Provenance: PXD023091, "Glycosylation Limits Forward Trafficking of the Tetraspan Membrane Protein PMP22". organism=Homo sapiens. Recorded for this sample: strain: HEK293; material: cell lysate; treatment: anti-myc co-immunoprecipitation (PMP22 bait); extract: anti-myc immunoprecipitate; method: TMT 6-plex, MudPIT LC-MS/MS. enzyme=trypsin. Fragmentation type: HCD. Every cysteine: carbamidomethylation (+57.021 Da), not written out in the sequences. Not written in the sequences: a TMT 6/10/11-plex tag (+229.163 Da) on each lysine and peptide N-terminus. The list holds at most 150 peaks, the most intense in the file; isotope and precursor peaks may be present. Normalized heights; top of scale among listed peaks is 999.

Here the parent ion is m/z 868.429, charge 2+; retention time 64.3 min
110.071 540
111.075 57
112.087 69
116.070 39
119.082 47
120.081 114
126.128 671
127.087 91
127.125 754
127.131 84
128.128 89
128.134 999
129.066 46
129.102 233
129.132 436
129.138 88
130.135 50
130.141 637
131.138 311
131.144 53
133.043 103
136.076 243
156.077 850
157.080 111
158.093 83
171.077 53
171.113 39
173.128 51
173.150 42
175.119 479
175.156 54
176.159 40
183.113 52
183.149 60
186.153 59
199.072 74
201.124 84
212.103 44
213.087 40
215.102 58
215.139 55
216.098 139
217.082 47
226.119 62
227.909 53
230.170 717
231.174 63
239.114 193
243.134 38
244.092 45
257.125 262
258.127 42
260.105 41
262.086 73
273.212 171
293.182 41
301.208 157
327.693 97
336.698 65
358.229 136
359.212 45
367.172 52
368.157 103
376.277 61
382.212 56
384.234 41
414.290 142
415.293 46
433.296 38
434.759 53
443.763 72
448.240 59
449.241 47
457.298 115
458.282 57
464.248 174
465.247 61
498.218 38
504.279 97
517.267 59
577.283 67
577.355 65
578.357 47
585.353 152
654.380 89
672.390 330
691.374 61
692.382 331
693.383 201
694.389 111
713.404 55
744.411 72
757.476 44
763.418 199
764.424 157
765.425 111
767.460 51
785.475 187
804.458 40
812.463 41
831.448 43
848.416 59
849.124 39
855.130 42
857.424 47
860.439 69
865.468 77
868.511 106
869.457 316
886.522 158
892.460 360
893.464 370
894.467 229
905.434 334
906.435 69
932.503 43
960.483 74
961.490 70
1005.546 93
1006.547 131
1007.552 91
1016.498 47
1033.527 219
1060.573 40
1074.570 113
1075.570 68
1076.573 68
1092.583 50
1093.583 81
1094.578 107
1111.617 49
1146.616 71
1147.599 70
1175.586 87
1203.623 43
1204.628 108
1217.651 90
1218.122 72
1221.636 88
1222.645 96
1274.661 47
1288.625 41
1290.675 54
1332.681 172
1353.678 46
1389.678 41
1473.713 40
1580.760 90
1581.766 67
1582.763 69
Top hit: ALYDAELSQMQTH (almost certain, 99%)
Modifications: only the fixed ones | Measured neutral mass: 1734.843 Da | Specificity: one end was not made by the enzyme
What each peak is: 128.134 tag reporter, 156.077 y(1), 127.125 tag reporter, 230.170 whole tag, 126.128 tag reporter, 130.141 tag reporter, 110.071 Imm-H, 129.132 tag reporter, 893.464 b(6) isotope, 892.460 b(6), 692.382 b(4), 131.138 tag reporter, 257.125 y(2), 136.076 Imm-Y, 894.467 b(6) 2nd isotope, 693.383 b(4) isotope, 763.418 b(5), 239.114 y(2)-H2O, 273.212 a(1), 764.424 b(5) isotope, 301.208 b(1), 414.290 b(2), 1074.570 b(8)-H2O, 765.425 b(5) 2nd isotope, 157.080 y(1) isotope, 694.389 b(4) 2nd isotope, 368.157 y(3)-NH3, 1005.546 b(7), 128.128 tag reporter, 129.138 tag reporter, 127.131 tag reporter, 1075.570 b(8)-H2O isotope, 1076.573 b(8)-H2O 2nd isotope, 577.355 b(3), 231.174 whole tag isotope, 111.075 Imm-H isotope, 131.144 tag reporter, 367.172 y(3)-H2O, 1092.583 b(8), 130.135 tag reporter, 578.357 b(3) isotope, 415.293 b(2) isotope, 258.127 y(2) isotope, 498.218 y(4)-H2O